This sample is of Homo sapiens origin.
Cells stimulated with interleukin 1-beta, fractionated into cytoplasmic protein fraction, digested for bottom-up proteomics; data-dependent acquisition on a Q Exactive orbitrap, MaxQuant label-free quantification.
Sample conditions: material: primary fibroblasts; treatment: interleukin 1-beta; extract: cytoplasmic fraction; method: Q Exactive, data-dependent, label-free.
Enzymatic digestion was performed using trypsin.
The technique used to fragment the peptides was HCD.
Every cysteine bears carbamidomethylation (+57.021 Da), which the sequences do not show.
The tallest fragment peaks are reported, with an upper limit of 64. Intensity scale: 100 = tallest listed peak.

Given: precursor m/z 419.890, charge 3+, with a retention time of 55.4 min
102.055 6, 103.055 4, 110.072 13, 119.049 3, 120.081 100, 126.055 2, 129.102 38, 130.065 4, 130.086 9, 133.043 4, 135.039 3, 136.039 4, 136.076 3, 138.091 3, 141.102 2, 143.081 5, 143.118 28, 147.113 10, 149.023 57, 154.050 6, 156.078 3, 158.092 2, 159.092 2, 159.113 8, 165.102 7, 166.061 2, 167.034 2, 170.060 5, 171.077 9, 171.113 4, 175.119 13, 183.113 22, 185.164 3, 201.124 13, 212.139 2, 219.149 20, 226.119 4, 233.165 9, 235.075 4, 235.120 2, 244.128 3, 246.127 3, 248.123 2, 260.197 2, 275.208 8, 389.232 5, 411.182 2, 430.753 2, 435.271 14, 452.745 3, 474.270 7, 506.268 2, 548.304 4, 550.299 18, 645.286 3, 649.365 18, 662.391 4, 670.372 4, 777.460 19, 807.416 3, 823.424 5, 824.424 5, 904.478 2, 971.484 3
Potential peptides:
1) FVSM(+15.99)KVDFIR 0.90
Modifications: oxidation on M4
Molecular formula: C58H92N14O15S
Calculated mass: 1256.6587 Da
Matched intensity: 38%
Bonds covered: 6 of 9
Protein: Phosphoribosyltransferase domain-containing protein 1 (PRTFDC1, Q9NRG1)
Position in protein: 99-108
Neutral mass: 1256.648 Da
Order not fixed by the main ion series: F1-V2, S3-M4, F8-I9
Fragment annotation:
* 120.081 = F immonium
* 158.092 = y1-NH3
* 175.119 = y1
* 219.149 = a2
* 389.232 = y6^2
* 435.271 = y3
* 474.270 = y8-CH4SO^2
* 506.268 = y8^2
* 550.299 = y4
* 649.365 = y5
* 777.460 = y6